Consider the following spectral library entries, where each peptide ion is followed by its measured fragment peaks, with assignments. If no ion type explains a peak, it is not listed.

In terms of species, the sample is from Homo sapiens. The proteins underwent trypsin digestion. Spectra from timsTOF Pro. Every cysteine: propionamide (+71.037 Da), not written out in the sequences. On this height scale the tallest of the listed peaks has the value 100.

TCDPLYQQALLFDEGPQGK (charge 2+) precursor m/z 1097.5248
328.161 21 internal QQA
391.133 19 b3
429.247 28 y4
486.269 58 y5
488.183 26 b4
601.269 44 b5
615.307 40 y6
730.337 75 y7
736.331 18 a6
764.332 67 b6
874.369 25 b7-H2O
877.402 100 y8
892.397 50 b7
990.497 56 y9
1020.438 23 b8
1091.476 16 b9
1103.576 18 y10
1174.617 20 y11
1302.683 58 y12
1430.725 72 y13
1803.928 71 y16
1918.941 97 y17
Estimated confidence: near certain